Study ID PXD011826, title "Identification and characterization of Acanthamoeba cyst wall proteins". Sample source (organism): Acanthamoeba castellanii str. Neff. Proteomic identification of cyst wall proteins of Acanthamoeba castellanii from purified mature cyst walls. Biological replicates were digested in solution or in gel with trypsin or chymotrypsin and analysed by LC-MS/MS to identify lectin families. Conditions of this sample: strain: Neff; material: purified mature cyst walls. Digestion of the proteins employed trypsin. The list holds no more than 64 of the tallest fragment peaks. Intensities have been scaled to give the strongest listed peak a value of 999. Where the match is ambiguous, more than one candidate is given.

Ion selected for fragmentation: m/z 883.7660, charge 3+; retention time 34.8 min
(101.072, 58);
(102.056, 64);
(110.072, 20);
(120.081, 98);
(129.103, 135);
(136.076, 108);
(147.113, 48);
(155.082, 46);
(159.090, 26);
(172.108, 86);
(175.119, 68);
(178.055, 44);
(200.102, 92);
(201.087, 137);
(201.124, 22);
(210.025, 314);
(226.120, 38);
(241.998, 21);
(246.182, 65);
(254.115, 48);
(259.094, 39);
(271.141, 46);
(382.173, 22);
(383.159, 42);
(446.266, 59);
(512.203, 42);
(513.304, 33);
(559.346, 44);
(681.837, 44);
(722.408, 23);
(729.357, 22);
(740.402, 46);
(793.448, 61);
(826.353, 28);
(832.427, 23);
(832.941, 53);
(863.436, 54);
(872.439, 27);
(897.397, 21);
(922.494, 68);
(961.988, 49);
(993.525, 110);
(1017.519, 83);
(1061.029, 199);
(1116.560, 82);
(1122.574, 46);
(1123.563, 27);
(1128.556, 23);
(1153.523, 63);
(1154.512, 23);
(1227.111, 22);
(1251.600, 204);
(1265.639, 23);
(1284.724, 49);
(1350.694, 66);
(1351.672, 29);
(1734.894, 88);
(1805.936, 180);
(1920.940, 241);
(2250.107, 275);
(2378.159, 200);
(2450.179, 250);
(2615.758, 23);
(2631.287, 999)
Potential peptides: {"QAAEESLDAAGQKVEEAEAYLAEVK": "99%"}
Modifications: none
Precursor error: -2.1 ppm
Explained intensity: 58%
Cleavages seen: 20 of 24
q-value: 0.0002
Protein match: Protein tolA, putative (ACA1_199310, L8H2F2)
Location: 319-343
Organism: Acanthamoeba castellanii
Neutral mass: 2648.276 Da
What each peak is:
ion	m/z
y1	147.113
y2	246.182
y4	446.266
y5	559.346
y6	722.408
y7	793.448
y8	922.494
y9	993.525
y10	1122.574
y11	1251.600
y12	1350.694
y15^2	832.427
y16	1734.894
y17	1805.936
y18	1920.940
y19^2	1017.519
y20^2	1061.029
y21	2250.107
y23	2450.179
b2	200.102
b3	271.141
y1-H2O	129.103
y21-H2O^2	1116.560
b3-NH3	254.115
b4-H2O	382.173
b4-NH3	383.159
b5-NH3	512.203
b8-H2O	826.353
b9-H2O	897.397
b12-H2O	1153.523
b12-NH3	1154.512
a1	101.072
a2	172.108
int(AE)	201.087
int(SL)	201.124
int(EE)	259.094
imm(E)	102.056
imm(Y)	136.076